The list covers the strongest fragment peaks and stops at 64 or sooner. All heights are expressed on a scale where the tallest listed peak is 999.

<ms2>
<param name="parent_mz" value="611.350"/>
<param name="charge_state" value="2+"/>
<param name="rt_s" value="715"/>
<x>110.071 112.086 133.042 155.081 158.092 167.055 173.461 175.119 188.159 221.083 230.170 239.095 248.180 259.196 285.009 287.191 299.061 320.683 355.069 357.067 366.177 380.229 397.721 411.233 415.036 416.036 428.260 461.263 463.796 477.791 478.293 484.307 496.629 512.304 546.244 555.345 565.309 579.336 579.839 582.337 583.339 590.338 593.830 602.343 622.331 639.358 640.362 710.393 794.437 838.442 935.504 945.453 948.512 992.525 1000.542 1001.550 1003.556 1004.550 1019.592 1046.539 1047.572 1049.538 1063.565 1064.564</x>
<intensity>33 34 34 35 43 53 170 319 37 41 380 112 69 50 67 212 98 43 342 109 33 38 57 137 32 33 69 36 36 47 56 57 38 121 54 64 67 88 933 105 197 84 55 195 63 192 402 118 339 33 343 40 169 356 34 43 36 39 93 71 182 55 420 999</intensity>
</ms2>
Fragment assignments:
y1 +R: 175.119
y4 +PGV: 428.260
y6 +PG: 582.337
y7 +G: 639.358
y8 +A: 710.393
y9 +Q: 838.442
y10 +P: 935.504
b1 +(+229.16)-G: 287.191
b3 +PQ: 512.304
b4 +A: 583.339
b5 +G: 640.362
b7 +PG: 794.437
b9 +PG: 948.512
b10 +V: 1047.572
y1-NH3: 158.092
y4-NH3: 411.233
y6-NH3: 565.309
y7-NH3: 622.331
a1: 259.196
a3: 484.307
a4: 555.345
p-H2O++: 602.343
immonium R-NH3: 112.086
intact tag: 230.170
ID: (+229.16)-GPQAGPGPGVR - 99%
Formula: C50[13C]4H89N16[15N]O15
Monoisotopic mass: 1220.6829 Da
Matched intensity: 44%
Bonds covered: 8 of 10
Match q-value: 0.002
Source protein: Wolframin (WFS1, O76024)
Precursor neutral mass: 1220.685 Da
Order not shown by the fragments: P6-G7, P8-G9

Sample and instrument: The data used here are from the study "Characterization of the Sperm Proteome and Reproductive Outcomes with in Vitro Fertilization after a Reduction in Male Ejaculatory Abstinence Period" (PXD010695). The sample was taken from Homo sapiens. Conditions of this sample: material: sperm from semen; clinical group: normal. enzyme=trypsin. Tandem mass spectra were obtained on Orbitrap Fusion by means of HCD fragmentation.